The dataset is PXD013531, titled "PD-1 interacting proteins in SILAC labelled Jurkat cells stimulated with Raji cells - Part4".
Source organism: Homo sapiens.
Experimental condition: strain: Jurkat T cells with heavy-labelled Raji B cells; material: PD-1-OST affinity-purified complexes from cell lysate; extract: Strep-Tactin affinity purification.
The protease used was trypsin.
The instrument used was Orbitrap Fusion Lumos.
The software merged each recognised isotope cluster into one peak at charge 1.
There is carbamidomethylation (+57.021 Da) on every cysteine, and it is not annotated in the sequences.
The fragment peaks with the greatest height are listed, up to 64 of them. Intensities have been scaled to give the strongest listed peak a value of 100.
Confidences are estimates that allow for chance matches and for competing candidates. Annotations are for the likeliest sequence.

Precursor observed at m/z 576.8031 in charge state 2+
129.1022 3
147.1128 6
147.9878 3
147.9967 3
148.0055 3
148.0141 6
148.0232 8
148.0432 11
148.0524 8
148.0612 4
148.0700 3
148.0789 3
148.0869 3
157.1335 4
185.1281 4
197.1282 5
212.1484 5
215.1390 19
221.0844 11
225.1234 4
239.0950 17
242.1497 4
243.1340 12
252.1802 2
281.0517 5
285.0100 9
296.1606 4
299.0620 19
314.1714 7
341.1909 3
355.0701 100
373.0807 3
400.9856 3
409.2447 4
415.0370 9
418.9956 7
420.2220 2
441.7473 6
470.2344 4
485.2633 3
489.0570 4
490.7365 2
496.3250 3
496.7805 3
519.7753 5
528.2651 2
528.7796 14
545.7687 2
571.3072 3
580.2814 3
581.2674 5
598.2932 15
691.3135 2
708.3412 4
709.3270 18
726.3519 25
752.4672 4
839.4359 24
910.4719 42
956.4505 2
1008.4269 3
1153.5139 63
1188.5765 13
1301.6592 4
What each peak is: 212.1484: y2 +GK[+8.0142], 341.1909: y3 +E, 470.2344: y4 +E, 598.2932: y5 +Q, 726.3519: y6 +Q, 839.4359: y7 +L, 420.2220: y7^2, 910.4719: y8 +A, 243.1340: b2 +EL, 314.1714: b3 +A, 580.2814: y5-H2O, 581.2674: y5-NH3, 708.3412: y6-H2O, 709.3270: y6-NH3, 225.1234: b2-H2O, 296.1606: b3-H2O, 409.2447: b4-H2O, 215.1390: a2
Potential peptides: {"ELALQQEEGK[+8.0142]": "almost certain"}
Monoisotopic mass: 1151.5914 Da
Error: +0.2 ppm
Bond coverage: 7 of 9
Protein's organism: Homo sapiens